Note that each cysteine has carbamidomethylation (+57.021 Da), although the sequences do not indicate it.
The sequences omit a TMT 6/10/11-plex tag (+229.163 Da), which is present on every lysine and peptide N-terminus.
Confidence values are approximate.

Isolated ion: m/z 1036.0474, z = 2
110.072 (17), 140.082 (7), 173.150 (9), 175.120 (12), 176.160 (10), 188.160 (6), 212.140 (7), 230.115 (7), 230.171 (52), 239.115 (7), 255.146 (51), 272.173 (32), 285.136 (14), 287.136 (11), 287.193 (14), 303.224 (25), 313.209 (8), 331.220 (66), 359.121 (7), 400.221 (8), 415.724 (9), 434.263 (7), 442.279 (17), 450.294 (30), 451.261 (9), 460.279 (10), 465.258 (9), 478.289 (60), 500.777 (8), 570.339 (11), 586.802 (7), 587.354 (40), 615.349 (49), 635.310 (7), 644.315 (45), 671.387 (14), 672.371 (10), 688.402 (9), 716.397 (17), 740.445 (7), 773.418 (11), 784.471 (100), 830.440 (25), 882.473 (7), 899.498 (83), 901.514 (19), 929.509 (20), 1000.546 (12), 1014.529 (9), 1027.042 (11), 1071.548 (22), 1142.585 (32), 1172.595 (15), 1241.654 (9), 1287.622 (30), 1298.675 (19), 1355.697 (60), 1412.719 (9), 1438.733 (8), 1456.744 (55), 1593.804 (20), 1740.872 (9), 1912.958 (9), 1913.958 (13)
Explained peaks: {"175.12": "y1", "272.17": "y2", "442.28": "y4", "570.34": "y5", "671.39": "y6", "784.47": "y7", "899.50": "y8", "1014.53": "y9", "1071.55": "y10", "1142.59": "y11", "1241.65": "y12", "1298.68": "y13", "1355.70": "y14", "1456.74": "y15", "1593.80": "y16", "1740.87": "y17", "331.22": "b1", "478.29": "b2", "615.35": "b3", "716.40": "b4", "773.42": "b5", "830.44": "b6", "929.51": "b7", "1000.55": "b8", "1172.60": "b10", "586.80": "b10++", "1287.62": "b11", "644.32": "b11++", "255.15": "y2-NH3", "882.47": "y8-NH3", "1438.73": "y15-H2O", "460.28": "b2-H2O", "635.31": "b11-H2O++", "303.22": "a1", "450.29": "a2", "587.35": "a3", "688.40": "a4", "901.51": "a7", "1027.04": "p-H2O++", "230.12": "int(TQ)", "239.12": "int(HT)", "285.14": "int(FH)", "287.14": "int(TQG)", "359.12": "int(AGDD)", "400.22": "int(ITQG)", "110.07": "H immonium", "230.17": "intact tag"}
Proposed peptide: TFHTGGVAGDDITQGLPR, 0.99
Formula: C87[13C]4H144N25[15N]O29
Share of listed intensity explained: 89%
Protein's organism: Desulfitobacterium hafniense
Stretches of unproven order: G15-L16

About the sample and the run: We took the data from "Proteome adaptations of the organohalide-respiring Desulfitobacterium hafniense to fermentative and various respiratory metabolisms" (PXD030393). The sample is from Desulfitobacterium hafniense DCB-2. Protease for the digest: trypsin. Acquisition: HCD on Orbitrap Fusion Lumos.